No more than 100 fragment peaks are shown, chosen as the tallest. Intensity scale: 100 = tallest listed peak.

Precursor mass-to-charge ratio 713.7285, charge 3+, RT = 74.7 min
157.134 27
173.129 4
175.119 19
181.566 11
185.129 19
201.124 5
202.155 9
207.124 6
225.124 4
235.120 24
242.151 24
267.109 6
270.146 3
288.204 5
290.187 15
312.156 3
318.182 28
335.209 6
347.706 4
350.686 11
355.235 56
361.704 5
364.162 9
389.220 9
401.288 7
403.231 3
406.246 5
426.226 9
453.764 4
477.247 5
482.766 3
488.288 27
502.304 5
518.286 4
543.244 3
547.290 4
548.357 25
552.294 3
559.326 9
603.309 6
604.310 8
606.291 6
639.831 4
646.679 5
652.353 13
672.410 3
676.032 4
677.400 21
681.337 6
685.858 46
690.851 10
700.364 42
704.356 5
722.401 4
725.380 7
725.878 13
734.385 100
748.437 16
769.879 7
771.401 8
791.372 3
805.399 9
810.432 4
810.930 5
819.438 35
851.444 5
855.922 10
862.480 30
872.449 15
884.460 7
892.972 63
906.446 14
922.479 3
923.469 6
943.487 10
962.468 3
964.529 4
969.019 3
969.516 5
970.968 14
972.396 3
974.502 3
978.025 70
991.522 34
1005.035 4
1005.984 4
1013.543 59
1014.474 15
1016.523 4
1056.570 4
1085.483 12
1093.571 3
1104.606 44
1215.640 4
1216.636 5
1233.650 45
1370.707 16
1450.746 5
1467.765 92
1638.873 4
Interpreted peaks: 175.119 y1 +R, 288.204 y2 +L, 401.288 y3 +L, 548.357 y4 +F, 677.400 y5 +E, 748.437 y6 +A, 862.480 y7 +N, 991.522 y8 +E, 1104.606 y9 +L, 1233.650 y10 +E, 1370.707 y11 +H, 685.858 y11 2+, 1467.765 y12 +P, 734.385 y12 2+, 819.438 y13 2+ +K(ac), 892.972 y14 2+ +F, 978.025 y15 2+ +K(ac), 652.353 y15 3+, 1013.543 y16 2+ +A, 676.032 y16 3+, 185.129 b2 +LA, 355.235 b3 +K(ac), 502.304 b4 +F, 672.410 b5 +K(ac), 453.764 b7 2+ +PH, 518.286 b8 2+ +E, 974.502 y8-NH3, 1215.640 y10-H2O, 1450.746 y12-NH3, 725.380 y12-H2O 2+, 725.878 y12-NH3 2+, 810.432 y13-H2O 2+, 810.930 y13-NH3 2+, 884.460 y14-NH3 2+, 969.019 y15-H2O 2+, 969.516 y15-NH3 2+, 1005.035 y16-NH3 2+, 157.134 a2, 207.124 internal PH-CO, 235.120 internal PH, 242.151 internal AK(ac), 267.109 internal HE, 290.187 internal K(ac)F-CO, 318.182 internal K(ac)F, 364.162 internal PHE, 389.220 internal AK(ac)F, 477.247 internal PHEL, 488.288 internal K(ac)FK(ac), 552.294 internal FK(ac)PH, 559.326 internal AK(ac)FK(ac), 606.291 internal PHELE, 1216.636 y10-H2O isotope
Peptide: LAK(ac)FK(ac)PHELENAEFLLR (90%)
Modifications: acetylation on K3 and acetylation on K5
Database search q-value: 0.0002
Measured neutral mass: 2138.164 Da
Residues the ladder does not order: none

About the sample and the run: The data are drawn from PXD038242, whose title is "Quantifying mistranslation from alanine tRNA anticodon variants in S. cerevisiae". The sample analysed here came from Saccharomyces cerevisiae. Conditions of this sample: material: cells; medium: medium lacking leucine and uracil. Protease: trypsin. The instrument in this experiment was Orbitrap Eclipse; ions were fragmented by HCD.